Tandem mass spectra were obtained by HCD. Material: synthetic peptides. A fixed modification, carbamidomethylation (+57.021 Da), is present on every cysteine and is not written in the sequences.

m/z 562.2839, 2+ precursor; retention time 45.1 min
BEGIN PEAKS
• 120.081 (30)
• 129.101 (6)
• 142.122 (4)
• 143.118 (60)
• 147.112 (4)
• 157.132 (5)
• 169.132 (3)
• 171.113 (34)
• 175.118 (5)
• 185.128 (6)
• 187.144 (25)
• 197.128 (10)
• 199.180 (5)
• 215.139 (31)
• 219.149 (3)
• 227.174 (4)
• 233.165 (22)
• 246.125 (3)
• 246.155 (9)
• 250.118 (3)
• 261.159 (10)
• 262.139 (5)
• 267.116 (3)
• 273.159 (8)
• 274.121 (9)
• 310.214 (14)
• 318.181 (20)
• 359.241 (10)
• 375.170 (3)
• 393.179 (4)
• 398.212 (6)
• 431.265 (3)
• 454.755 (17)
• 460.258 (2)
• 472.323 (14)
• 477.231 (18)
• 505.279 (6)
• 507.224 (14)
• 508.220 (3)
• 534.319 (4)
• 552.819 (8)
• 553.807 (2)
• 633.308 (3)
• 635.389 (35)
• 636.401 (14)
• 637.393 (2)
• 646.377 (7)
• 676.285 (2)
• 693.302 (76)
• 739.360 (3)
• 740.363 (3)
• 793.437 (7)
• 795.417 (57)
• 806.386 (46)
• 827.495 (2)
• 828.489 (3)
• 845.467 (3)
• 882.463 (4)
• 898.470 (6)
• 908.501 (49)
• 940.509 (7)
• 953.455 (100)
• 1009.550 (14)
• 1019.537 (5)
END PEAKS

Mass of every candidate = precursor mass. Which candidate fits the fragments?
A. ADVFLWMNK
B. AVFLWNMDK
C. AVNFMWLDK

Option: B; peptide: AVFLWNMDK. The matched b and y ions number 2 for A, 11 for B and 5 for C.

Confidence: 0.99
Peak labels: 147.112 = y(1) | 262.139 = y(2) | 393.179 = y(3) | 507.224 = y(4) | 693.302 = y(5) | 806.386 = y(6) | 953.455 = y(7) | 477.231 = y(7)++ | 171.113 = b(2) | 318.181 = b(3) | 431.265 = b(4) | 129.101 = y(1)-H2O | 375.170 = y(3)-H2O | 143.118 = a(2) | 233.165 = int. FL-CO | 261.159 = int. FL | 120.081 = Imm-F